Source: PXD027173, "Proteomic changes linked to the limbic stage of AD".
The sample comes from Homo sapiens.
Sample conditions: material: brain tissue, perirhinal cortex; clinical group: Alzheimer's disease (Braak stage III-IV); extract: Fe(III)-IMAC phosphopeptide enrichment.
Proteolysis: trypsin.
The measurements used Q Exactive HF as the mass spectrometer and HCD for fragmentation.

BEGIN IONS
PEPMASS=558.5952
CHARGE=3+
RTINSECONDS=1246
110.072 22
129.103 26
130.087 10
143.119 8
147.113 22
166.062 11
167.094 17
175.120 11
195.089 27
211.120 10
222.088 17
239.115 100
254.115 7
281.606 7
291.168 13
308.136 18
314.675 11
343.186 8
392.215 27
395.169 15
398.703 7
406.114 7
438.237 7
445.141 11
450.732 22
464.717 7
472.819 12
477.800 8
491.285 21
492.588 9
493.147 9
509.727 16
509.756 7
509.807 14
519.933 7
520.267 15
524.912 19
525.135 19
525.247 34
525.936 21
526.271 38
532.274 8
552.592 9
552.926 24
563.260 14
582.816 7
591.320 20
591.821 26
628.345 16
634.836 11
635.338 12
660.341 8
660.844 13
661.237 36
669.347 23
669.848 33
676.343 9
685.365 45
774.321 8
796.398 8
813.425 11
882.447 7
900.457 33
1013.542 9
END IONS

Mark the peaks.
147.113 -> y1 +K; 291.168 -> y3 +GS; 392.215 -> y4 +T; 491.285 -> y5 +V; 628.345 -> y6 +H; 314.675 -> y6^2+; 685.365 -> y7 +G; 343.186 -> y7^2+; 813.425 -> y8 +Q; 900.457 -> y9 +S; 450.732 -> y9^2+; 1013.542 -> y10 +L; 591.320 -> y12^2+ +PA; 634.836 -> y13^2+ +S; 524.912 -> y15^3+ +HS[+79.9663]; 239.115 -> b2 +TH; 406.114 -> b3 +S[+79.9663]; 493.147 -> b4 +S; 661.237 -> b6 +PA; 774.321 -> b7 +L; 129.103 -> y1-H2O; 130.087 -> y1-NH3; 796.398 -> y8-NH3; 398.703 -> y8-NH3^2+; 882.447 -> y9-H2O; 669.347 -> y14-H3PO4^2+; 308.136 -> b3-H3PO4; 395.169 -> b4-H3PO4; 563.260 -> b6-H3PO4; 676.343 -> b7-H3PO4; 211.120 -> a2; 525.936 -> parent-H3PO4^3+; 552.592 -> parent-H2O^3+; 167.094 -> int. GH-CO; 195.089 -> int. GH; 110.072 -> imm H; 525.247 -> y15^3+ isotope; 526.271 -> parent-H3PO4^3+ isotope; 591.821 -> y12^2+ isotope; 635.338 -> y13^2+ isotope; 669.848 -> y14-H3PO4^2+ isotope

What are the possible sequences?
THS[+79.9663]SPALSQGHVTGSK
Confidence: high